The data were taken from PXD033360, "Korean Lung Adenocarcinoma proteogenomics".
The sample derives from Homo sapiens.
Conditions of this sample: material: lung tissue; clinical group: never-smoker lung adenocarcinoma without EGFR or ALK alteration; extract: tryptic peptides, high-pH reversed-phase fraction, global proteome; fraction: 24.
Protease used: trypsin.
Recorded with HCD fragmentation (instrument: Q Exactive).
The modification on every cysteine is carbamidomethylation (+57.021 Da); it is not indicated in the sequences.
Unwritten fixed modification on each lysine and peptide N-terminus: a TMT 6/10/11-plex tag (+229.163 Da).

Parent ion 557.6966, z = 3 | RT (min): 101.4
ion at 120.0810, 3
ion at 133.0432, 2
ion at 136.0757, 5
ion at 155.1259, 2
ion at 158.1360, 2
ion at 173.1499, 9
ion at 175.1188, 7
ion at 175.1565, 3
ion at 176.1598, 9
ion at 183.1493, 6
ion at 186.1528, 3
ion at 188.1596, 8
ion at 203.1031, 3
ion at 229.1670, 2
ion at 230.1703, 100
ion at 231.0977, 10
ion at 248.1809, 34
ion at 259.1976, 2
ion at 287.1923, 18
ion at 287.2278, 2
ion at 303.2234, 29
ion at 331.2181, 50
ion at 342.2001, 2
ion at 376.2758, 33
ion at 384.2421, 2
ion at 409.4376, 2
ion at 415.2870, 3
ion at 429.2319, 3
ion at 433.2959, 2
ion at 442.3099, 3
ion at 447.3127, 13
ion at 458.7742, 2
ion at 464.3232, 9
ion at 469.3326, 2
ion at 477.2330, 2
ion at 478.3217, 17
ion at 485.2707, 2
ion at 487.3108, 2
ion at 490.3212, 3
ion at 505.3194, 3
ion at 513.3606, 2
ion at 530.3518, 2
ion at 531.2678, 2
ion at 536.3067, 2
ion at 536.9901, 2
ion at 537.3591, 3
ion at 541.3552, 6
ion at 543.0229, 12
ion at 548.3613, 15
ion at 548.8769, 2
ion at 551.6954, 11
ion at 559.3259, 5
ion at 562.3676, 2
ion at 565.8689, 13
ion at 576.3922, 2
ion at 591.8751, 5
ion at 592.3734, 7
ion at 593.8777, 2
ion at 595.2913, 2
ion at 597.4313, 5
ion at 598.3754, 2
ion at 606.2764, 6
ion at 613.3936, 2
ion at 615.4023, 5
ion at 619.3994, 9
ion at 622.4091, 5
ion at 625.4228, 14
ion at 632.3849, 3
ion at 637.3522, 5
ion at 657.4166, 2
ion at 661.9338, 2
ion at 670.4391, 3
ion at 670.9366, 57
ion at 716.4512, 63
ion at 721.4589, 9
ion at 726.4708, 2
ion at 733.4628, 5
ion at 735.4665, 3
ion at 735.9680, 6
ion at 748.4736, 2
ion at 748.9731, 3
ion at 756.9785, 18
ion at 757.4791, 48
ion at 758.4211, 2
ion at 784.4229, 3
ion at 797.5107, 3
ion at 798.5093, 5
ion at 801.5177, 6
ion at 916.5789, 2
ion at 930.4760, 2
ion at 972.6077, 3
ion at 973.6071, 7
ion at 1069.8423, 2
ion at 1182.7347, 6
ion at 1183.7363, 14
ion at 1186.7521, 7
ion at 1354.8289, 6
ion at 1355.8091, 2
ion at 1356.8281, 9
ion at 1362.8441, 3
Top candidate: TPIGKPATAK [secure]
Modified residues: only the fixed ones
Calculated monoisotopic mass: 1670.0699 Da
Precursor mass error: -1.2 ppm
Explained intensity: 52%
From protein: Dihydroxyacetone phosphate acyltransferase (GNPAT, O15228)
Organism: Homo sapiens
Precursor neutral mass: 1670.068 Da
Order not shown by the fragments: none
Ions assigned: 230.1703 tag ion, 716.4512 y5, 670.9366 y9++, 331.2181 b1, 376.2758 y1, 303.2234 a1, 478.3217 b5++, 548.3613 y3, 625.4228 int(PIGK), 447.3127 y2, 565.8689 y7++, 551.6954 parent-H2O+++, 619.3994 y4, 541.3552 b3, 622.4091 y8++, 537.3591 y6++, 598.3754 b4, 513.3606 a3, 530.3518 y3-H2O, 661.9338 y9-H2O++, 562.3676 b7++